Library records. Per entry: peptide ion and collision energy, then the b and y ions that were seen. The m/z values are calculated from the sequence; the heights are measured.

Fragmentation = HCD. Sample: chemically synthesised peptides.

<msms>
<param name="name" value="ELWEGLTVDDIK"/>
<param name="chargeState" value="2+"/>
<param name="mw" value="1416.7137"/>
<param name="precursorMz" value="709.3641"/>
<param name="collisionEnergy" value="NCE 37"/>
<masses>147.113 243.134 260.197 375.224 429.213 490.251 558.256 589.319 615.277 690.367 728.361 803.451 860.472 989.515 1175.594</masses>
<heights>0.470 0.310 0.890 0.410 0.130 0.690 0.070 0.390 0.070 0.640 0.010 0.190 1.000 0.520 0.190</heights>
<assignment>"y1" "b2" "y2" "y3" "b3" "y4" "b4" "y5" "b5" "y6" "b6" "y7" "y8" "y9" "y10"</assignment>
</msms>

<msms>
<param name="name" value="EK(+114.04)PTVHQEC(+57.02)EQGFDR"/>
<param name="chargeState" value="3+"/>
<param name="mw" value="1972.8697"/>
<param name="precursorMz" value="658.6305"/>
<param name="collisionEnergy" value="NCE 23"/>
<masses>175.119 372.188 494.236 584.738 622.294 676.799 702.802 751.337 753.326 801.852 806.416 900.386 911.368 1040.410 1168.469</masses>
<heights>0.020 0.140 0.030 0.030 0.030 0.010 0.020 0.020 0.020 1.000 0.020 0.010 0.030 0.030 0.020</heights>
<assignment>"y1" "b2" "y4" "y9^2" "y5" "b10^2" "y11^2" "y6" "y12^2" "y13^2" "b6" "b14^2" "y7" "y8" "y9"</assignment>
</msms>

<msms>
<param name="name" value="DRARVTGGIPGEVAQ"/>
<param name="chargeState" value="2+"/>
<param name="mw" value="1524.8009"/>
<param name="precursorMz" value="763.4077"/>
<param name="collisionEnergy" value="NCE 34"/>
<masses>147.076 218.114 272.135 317.182 343.172 407.220 463.762 499.274 512.288 540.799 600.299 605.320 654.855 690.373 699.390 705.894 713.383 813.433 926.517 1080.591 1209.633 1254.680</masses>
<heights>0.280 0.230 0.030 0.030 0.010 0.040 0.080 0.030 0.040 0.080 0.330 1.000 0.280 0.320 0.270 0.520 0.020 0.040 0.070 0.020 0.030 0.030</heights>
<assignment>"y1" "y2" "b2" "y3" "b3" "b8^2" "b9^2" "b4" "b10^2" "b11^2" "y6" "b12^2" "b13^2" "b14^2" "b6" "y14^2" "y7" "b8" "b9" "b11" "b12" "y13"</assignment>
</msms>

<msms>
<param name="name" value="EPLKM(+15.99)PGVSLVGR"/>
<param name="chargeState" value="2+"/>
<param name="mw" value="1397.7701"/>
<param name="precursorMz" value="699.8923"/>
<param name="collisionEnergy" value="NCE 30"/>
<masses>175.119 227.103 232.140 466.255 468.282 530.303 531.325 586.845 615.317 635.371 687.415 784.468 931.503 1059.598</masses>
<heights>0.060 0.030 0.050 0.030 0.050 0.080 0.080 0.030 0.030 0.100 0.030 1.000 0.190 0.050</heights>
<assignment>"y1" "b2" "y2" "y9^2" "b4" "y10^2" "y5" "y11^2" "b5" "y12^2" "y7" "y8" "y9" "y10"</assignment>
</msms>

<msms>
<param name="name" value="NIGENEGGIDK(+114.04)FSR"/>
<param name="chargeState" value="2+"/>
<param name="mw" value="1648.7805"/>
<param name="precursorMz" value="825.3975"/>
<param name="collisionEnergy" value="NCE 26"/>
<masses>175.119 228.134 262.151 285.156 409.219 414.198 528.241 618.802 651.357 657.284 683.323 711.834 766.384 768.376 879.468 936.490 993.511 999.438 1122.554 1236.597 1365.639 1388.644 1422.661</masses>
<heights>0.110 0.510 0.210 0.300 0.180 0.140 0.060 0.120 0.250 0.150 0.110 0.930 0.370 0.420 0.130 0.300 1.000 0.050 0.360 0.560 0.390 0.060 0.650</heights>
<assignment>"y1" "b2" "y2" "b3" "y3" "b4" "b5" "y10^2" "y4" "b6" "y11^2" "y12^2" "y5" "y13^2" "y6" "y7" "y8" "b10" "y9" "y10" "y11" "b12" "y12"</assignment>
</msms>

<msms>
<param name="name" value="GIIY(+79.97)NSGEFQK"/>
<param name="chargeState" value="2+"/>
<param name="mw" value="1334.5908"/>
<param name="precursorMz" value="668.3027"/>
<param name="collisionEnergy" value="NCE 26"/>
<masses>147.113 171.113 275.171 284.197 422.240 527.227 551.282 583.250 608.304 639.792 641.269 695.336 728.302 809.379 914.366 1052.408 1165.493 1189.493</masses>
<heights>0.070 0.140 0.040 0.130 0.090 0.100 0.030 1.000 0.110 0.030 0.020 0.150 0.020 0.260 0.020 0.550 0.230 0.020</heights>
<assignment>"y1" "b2" "y2" "b3" "y3" "b4" "y4" "y9^2" "y5" "y10^2" "b5" "y6" "b6" "y7" "b8" "y8" "y9" "b10"</assignment>
</msms>

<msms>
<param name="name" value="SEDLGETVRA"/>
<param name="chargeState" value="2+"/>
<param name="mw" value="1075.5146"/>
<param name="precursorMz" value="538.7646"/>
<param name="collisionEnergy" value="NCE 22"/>
<masses>217.082 246.156 332.109 345.224 373.214 430.727 445.193 446.272 494.241 495.249 502.214 575.315 631.257 632.336 732.305 745.420 860.447</masses>
<heights>0.640 0.100 0.830 0.070 0.010 0.060 0.280 0.250 0.150 0.030 0.080 0.170 0.060 1.000 0.020 0.210 0.570</heights>
<assignment>"b2" "y2" "b3" "y3" "y7^2" "y8^2" "b4" "y4" "b9^2" "y9^2" "b5" "y5" "b6" "y6" "b7" "y7" "y8"</assignment>
</msms>

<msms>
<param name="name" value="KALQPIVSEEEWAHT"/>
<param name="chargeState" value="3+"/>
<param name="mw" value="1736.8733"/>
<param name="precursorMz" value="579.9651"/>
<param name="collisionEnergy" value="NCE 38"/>
<masses>120.066 129.066 200.139 221.145 257.124 269.671 313.223 326.213 328.162 441.282 514.241 538.335 643.283 651.419 750.487 772.326 837.519 901.369 966.562 988.401 1087.469</masses>
<heights>0.080 0.030 0.030 0.100 0.930 0.080 0.110 0.040 0.410 1.000 0.240 0.380 0.170 0.510 0.160 0.190 0.040 0.080 0.050 0.230 0.100</heights>
<assignment>"y1" "y2^2" "b2" "b4^2" "y2" "b5^2" "b3" "b6^2" "y3" "b4" "y4" "b5" "y5" "b6" "b7" "y6" "b8" "y7" "b9" "y8" "y9"</assignment>
</msms>

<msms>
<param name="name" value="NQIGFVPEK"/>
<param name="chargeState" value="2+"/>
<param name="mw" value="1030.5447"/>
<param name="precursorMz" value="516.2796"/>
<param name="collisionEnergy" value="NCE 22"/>
<masses>147.113 243.109 356.193 373.208 395.229 413.214 459.258 472.277 560.283 619.345 659.351 676.366 789.451</masses>
<heights>0.033 1.000 0.359 0.413 0.011 0.033 0.054 0.109 0.043 0.076 0.087 0.967 0.902</heights>
<assignment>"y1" "b2" "b3" "y3" "y7^2" "b4" "y8^2" "y4" "b5" "y5" "b6" "y6" "y7"</assignment>
</msms>

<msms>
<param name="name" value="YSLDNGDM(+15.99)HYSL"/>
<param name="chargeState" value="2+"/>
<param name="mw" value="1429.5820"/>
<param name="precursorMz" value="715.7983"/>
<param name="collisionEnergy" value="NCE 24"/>
<masses>132.102 219.134 251.103 382.197 479.214 519.256 525.203 534.209 590.751 606.735 634.267 650.278 666.292 765.305 781.319 838.340 952.383 1049.399 1067.410 1180.494 1212.463 1267.526</masses>
<heights>0.130 0.320 0.800 0.100 0.340 0.160 0.150 0.080 0.730 0.190 0.230 1.000 0.240 0.080 0.140 0.410 0.580 0.190 0.890 0.490 0.090 0.280</heights>
<assignment>"y1" "y2" "b2" "y3" "b4" "y4" "b9^2" "y9^2" "y10^2" "b10^2" "y11^2" "b6" "y5" "b7" "y6" "y7" "y8" "b9" "y9" "y10" "b10" "y11"</assignment>
</msms>

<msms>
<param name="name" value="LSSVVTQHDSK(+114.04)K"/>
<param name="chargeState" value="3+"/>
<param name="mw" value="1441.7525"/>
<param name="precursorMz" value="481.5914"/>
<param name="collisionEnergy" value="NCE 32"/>
<masses>147.113 201.123 288.155 364.688 387.224 389.251 428.717 476.283 479.241 528.775 578.309 591.310 621.826 665.341 728.369 856.427 957.475 1056.543</masses>
<heights>0.140 0.480 0.030 0.120 0.060 0.100 0.060 0.290 0.640 0.970 0.260 0.410 0.820 1.000 0.750 0.240 0.900 0.380</heights>
<assignment>"y1" "b2" "b3" "y5^2" "b4" "y2" "y6^2" "y3" "y7^2" "y8^2" "y9^2" "y4" "y10^2" "y11^2" "y5" "y6" "y7" "y8"</assignment>
</msms>

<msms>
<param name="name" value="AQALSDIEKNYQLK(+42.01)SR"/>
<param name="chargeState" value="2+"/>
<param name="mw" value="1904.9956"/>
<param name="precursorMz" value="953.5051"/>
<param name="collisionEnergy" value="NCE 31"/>
<masses>175.119 200.103 262.151 271.140 384.224 432.257 545.341 586.283 660.867 673.399 699.367 718.381 761.897 818.439 828.410 836.462 853.957 950.505 1078.600 1207.643 1320.727 1435.754 1522.786 1635.870 1706.907</masses>
<heights>0.160 0.600 0.190 1.000 0.140 0.200 0.170 0.170 0.040 0.220 0.040 0.110 0.250 0.330 0.040 0.320 0.460 0.660 0.570 0.820 0.400 0.310 0.750 0.120 0.170</heights>
<assignment>"y1" "b2" "y2" "b3" "b4" "y3" "y4" "b6" "y10^2" "y5" "b7" "y11^2" "y12^2" "y13^2" "b8" "y6" "y14^2" "y7" "y8" "y9" "y10" "y11" "y12" "y13" "y14"</assignment>
</msms>